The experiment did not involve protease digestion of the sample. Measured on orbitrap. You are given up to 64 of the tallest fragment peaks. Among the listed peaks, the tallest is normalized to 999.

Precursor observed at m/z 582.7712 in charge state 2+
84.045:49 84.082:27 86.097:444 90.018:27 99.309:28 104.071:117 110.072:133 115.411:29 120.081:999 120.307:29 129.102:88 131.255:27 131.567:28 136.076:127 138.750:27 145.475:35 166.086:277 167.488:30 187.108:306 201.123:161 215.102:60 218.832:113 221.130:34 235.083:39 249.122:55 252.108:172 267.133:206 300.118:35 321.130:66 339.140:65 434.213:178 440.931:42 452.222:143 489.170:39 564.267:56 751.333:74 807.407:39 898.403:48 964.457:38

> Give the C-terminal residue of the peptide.
Residue: phenylalanine (F).

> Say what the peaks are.
120.081 [imm(F)], 86.097 [imm(L/I)], 166.086 [y1], 267.133 [y2], 434.213 [b4-H2O], 252.108 [b2], 201.123 [internal SL], 452.222 [b4], 110.072 [imm(H)], 751.333 [b7], 321.130 [b3-H2O], 339.140 [b3], 249.122 [y2-H2O], 898.403 [b8], 235.083 [b2-NH3], 300.118 [internal PSD]

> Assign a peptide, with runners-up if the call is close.
NHSLPSDFTF (confidence 0.99)

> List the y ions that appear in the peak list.
y1 and y2.